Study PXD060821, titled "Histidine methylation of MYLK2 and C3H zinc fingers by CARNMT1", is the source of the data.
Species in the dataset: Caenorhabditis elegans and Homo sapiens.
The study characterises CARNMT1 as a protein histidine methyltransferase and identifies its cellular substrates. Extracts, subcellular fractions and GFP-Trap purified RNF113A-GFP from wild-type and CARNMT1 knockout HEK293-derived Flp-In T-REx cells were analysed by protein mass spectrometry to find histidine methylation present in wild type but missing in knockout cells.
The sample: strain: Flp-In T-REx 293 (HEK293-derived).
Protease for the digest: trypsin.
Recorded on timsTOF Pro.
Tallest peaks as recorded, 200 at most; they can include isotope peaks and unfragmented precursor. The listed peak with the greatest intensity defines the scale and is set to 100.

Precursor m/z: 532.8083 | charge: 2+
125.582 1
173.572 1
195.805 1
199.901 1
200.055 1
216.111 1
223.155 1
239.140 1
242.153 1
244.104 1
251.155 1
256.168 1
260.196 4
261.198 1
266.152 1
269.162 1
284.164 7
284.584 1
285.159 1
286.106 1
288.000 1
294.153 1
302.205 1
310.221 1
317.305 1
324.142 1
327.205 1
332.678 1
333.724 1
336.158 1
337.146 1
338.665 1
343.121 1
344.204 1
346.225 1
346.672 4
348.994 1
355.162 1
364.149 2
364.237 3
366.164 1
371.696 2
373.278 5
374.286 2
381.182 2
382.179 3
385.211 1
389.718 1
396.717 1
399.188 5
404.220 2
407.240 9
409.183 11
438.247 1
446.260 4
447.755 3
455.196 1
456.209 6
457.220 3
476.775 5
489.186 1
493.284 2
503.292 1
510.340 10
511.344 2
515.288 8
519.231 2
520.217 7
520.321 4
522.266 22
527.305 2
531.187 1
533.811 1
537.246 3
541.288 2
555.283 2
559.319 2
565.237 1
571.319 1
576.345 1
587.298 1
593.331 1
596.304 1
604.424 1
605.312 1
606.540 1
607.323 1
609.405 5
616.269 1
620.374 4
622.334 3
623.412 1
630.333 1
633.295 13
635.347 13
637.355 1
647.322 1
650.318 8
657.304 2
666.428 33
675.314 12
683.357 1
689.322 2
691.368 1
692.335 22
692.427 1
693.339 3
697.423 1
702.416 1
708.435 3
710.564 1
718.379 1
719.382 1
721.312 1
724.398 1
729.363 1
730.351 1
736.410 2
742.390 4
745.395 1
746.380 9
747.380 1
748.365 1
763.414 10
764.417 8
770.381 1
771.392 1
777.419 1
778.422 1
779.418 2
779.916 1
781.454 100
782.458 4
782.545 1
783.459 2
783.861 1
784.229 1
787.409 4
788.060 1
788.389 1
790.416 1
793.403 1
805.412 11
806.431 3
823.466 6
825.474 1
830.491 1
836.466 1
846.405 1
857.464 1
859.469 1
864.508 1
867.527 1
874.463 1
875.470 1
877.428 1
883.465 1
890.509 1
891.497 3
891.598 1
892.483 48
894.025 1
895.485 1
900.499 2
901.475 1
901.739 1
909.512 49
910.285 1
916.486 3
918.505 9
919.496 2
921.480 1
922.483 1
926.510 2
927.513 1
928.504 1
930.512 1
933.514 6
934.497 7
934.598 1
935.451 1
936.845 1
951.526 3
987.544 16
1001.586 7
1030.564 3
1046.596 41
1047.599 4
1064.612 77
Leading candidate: (ac)-LQDGVHIIK
Confidence: moderate, 75%
Ion assignments:
- 781.45: y7
- 1064.61: precursor
- 909.51: y8
- 892.48: y8-NH3
- 666.43: y6
- 692.34: b6
- 675.31: b6-NH3
- 805.41: b7
- 409.18: internal-DGVH
- 510.34: y4
- 918.51: b8
- 407.24: internal-GVHI
- 284.16: b2
- 456.21: b4
- 373.28: y3
- 399.19: b3
- 609.41: y5
- 446.26: y8-H2O++
- 782.46: y7 13C
- 787.41: b7-H2O
- 346.67: b6++
- 260.20: y2
- 693.34: b6 13C
- 891.50: y8-H2O
- 555.28: b5
- 900.50: b8-H2O
- 511.34: y4 13C
- 381.18: b3-H2O
- 783.46: y7 13C2
- 788.39: b7-NH3
- 890.51: a8
- 266.15: b2-H2O
- 777.42: a7
- 901.48: b8-NH3
- 256.17: a2
- 333.72: y6++
- 778.42: a7 13C
- 261.20: y2 13C
- 294.15: internal-GVH